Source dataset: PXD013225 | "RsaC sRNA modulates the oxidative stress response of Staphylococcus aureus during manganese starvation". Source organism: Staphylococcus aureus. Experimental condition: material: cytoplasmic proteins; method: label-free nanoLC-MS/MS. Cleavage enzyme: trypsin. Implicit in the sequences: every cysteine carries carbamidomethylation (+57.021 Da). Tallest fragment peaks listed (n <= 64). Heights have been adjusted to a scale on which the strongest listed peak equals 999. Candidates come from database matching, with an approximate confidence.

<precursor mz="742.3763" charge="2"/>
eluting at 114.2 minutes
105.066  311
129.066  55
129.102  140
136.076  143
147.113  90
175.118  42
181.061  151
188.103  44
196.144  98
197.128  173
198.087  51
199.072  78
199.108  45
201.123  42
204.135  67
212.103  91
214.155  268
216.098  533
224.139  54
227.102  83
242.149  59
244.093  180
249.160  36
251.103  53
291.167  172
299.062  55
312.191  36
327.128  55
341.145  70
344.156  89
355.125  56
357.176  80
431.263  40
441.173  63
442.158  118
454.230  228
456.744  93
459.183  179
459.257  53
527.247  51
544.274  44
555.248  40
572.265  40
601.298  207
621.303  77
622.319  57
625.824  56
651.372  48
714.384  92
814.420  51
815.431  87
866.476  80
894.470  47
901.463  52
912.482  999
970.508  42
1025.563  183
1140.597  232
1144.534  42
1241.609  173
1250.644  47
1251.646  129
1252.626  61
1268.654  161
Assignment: SQQDLPTLFYSGK
Probability: 99%
Next best: none close
PTMs: none | Precursor error: +1.7 ppm | Explained intensity: 66% | Observed mass: 1482.738 Da | Residues the ladder does not order: S1-Q2
Ion assignments: y1 +K = 147.113, y2 +G = 204.135, y3 +S = 291.167, y4 +Y = 454.230, y5 +F = 601.298, y6 +L = 714.384, y7 +T = 815.431, y8 +P = 912.482, y8 2+ = 456.744, y9 +L = 1025.563, y10 +D = 1140.597, y11 +Q = 1268.654, b2 +SQ = 216.098, b3 +Q = 344.156, b4 +D = 459.183, b5 +L = 572.265, y1-H2O = 129.102, y8-H2O = 894.470, y11-H2O = 1250.644, y11-H2O 2+ = 625.824, b2-H2O = 198.087, b2-NH3 = 199.072, b3-NH3 = 327.128, b4-H2O = 441.173, b4-NH3 = 442.158, b5-NH3 = 555.248, a2 = 188.103, a5 = 544.274, int. PT = 199.108, int. QD = 244.093, int. YS = 251.103, int. LPT = 312.191, int. QDL = 357.176, int. PTLF = 459.257, int. PTLFY = 622.319, immonium Y = 136.076